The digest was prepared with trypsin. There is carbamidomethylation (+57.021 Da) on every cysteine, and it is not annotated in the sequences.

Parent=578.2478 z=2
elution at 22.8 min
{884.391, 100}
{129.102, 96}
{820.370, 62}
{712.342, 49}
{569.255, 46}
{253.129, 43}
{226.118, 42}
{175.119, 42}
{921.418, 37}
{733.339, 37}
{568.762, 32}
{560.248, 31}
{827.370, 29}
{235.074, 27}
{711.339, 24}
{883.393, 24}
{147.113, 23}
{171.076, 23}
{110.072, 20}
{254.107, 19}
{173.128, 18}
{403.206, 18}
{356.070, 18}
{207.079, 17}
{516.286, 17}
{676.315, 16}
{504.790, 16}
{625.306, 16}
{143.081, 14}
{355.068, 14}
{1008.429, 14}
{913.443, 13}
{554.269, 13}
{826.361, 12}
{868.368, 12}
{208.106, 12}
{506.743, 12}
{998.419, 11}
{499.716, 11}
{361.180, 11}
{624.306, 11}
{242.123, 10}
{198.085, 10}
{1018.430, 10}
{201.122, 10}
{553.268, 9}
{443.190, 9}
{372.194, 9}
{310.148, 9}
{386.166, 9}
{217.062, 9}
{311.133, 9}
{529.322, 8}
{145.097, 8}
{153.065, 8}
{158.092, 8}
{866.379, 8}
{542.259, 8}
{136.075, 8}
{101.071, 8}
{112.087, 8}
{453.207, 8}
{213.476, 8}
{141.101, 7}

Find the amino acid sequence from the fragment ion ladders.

Precursor record: m/z 578.2478 | charge 2+ | neutral mass 1154.481 Da.

The y series is read from the C-terminus and starts from water plus a proton (19.018):
y1 175.119: +156.101 = R
y3 403.206: +228.087 = possibly M + P, or N + N (order not shown)
y4 516.286: +113.080 = L/I
y5 676.315: +160.029 = C(+57.02)
y6 733.339: +57.024 = G
y7 820.370: +87.031 = S
y8 921.418: +101.048 = T
Gap between the last y ion and the whole peptide (MH+): 234.07 = possibly M(+15.99) + S (order not shown)

These singly charged ions give only part of the sequence: [234.07 Da]TSGCL[228.087 Da]R. L is written for L/I.

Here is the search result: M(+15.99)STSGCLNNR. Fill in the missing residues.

M(+15.99)S weighs 234.067, for the gap of 234.07.
NN weighs 228.086, for the gap of 228.087.
Total: 1154.481 Da calculated, 1154.481 Da from the precursor.

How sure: confident
Fragment ions: y7+ 820.370 | y1+ 175.119 | y8+ 921.418 | y6+ 733.339 | b2+ 235.074 | b2-CH4SO+ 171.076 | y3+ 403.206 | a2+ 207.079 | y4+ 516.286 | y5+ 676.315 | b2-H2O+ 217.062 | y1-NH3+ 158.092 | immonium R-NH3 112.087